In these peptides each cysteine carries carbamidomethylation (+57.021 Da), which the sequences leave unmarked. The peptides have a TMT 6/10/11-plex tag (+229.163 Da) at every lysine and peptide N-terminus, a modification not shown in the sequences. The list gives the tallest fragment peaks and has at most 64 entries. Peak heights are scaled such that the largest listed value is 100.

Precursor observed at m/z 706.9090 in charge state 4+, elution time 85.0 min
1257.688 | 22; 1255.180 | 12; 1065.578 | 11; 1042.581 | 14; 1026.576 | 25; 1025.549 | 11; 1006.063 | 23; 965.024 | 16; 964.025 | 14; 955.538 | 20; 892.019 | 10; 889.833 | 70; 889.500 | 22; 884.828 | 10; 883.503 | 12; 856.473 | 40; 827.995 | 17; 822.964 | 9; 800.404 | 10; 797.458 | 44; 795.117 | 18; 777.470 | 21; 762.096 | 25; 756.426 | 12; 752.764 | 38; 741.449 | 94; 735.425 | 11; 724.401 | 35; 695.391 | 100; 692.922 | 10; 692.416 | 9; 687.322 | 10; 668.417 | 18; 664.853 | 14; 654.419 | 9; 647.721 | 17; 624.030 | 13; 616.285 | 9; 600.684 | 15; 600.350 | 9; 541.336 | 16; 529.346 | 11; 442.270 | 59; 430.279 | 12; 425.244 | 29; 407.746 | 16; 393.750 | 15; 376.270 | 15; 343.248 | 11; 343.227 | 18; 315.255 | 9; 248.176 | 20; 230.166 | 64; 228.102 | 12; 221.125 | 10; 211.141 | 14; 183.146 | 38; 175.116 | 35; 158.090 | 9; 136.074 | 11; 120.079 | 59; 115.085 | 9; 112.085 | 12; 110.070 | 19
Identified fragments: 695.391 [b15^3]; 741.449 [y7]; 230.166 [tag ion]; 442.270 [y4]; 797.458 [b5-NH3]; 856.473 [y8]; 183.146 [internal-PI-CO]; 175.116 [y1]; 724.401 [b16^3]; 425.244 [y4-NH3]; 762.096 [b17^3]; 1026.576 [y10]; 1006.063 [y17^2]; 777.470 [y13^2]; 955.538 [y9]; 343.227 [b4^2]; 795.117 [b18^3]; 668.417 [b4-NH3]; 827.995 [y14^2]; 541.336 [y5]; 407.746 [b5^2]; 600.684 [b12^3 isotope]; 1042.581 [b7]; 664.853 [b10^2]; 211.141 [internal-PI]; 624.030 [b13^3]; 883.503 [y15-NH3^2]; 430.279 [b2]; 112.085 [Imm-R-NH3]; 529.346 [b3]; 1025.549 [b7-NH3]; 343.248 [b1]; 892.019 [y15^2]; 692.922 [y11^2 isotope]; 315.255 [a1]; 692.416 [y11^2]; 600.350 [b12^3]; 654.419 [y6]; 158.090 [y1-NH3]
Ranked matches:
- ISVREPMQTGIKAVDSLVPIGR (prob. 0.99)
Mods: only the fixed ones; Molecular formula: C119[13C]8H220N32[15N]2O35S; Theoretical neutral mass: 2823.6410 Da; Matched intensity: 67%; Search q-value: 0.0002; Protein match: ATP synthase F(1) complex subunit alpha, mitochondrial (Atp5f1a, Q03265); Protein's organism: Mus musculus; Observed mass: 2823.607 Da; Residues whose order the peaks leave open: P6-M7, P19-G21

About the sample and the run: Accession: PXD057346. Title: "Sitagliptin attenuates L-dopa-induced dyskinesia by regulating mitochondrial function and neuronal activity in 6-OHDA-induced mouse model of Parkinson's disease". Sampled organism(s): Mus musculus. Sample conditions: run type: fraction series; material: striatum; mixed conditions: vehicle + L-dopa and sitagliptin + L-dopa; fraction: fraction 03. For digestion, trypsin was used. Acquired on Orbitrap Exploris 240 with HCD.